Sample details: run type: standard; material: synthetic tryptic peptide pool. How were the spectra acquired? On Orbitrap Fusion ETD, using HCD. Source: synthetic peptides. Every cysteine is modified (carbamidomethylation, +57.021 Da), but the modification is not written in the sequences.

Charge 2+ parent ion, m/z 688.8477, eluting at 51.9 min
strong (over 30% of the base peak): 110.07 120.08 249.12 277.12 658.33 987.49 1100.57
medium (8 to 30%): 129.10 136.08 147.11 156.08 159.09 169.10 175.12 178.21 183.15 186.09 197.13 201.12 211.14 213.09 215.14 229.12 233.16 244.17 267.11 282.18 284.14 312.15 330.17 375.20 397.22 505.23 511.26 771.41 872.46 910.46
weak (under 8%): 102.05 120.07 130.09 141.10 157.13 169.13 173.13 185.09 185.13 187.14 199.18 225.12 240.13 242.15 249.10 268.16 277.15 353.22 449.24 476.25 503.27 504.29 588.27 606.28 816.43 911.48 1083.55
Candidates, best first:
* FEIDTLFNLQH, confident, 99%
Theoretical neutral mass: 1375.6772 Da | Precursor mass error: +2.6 ppm | Share of listed intensity explained: 71% | Backbone bonds with an ion: 9 of 10 | Observed mass: 1375.681 Da | Residues the ladder does not order: F1-E2
Ions assigned: y1 (156.08), y2 (284.14), y3 (397.22), y4 (511.26), y5 (658.33), y6 (771.41), y7 (872.46), y8 (987.49), y9 (1100.57), b2 (277.12), b4 (505.23), b5 (606.28), y2-NH3 (267.11), y9-NH3 (1083.55), b5-H2O (588.27), a2 (249.12), int TL-CO (187.14), int TL-H2O (197.13), int ID-CO (201.12), int TL (215.14), int ID (229.12), int LQ (242.15), int IDT-H2O (312.15), int IDT (330.17), int LFN (375.20), int TLFN (476.25), imm(E) (102.05), imm(H) (110.07), imm(F) (120.08)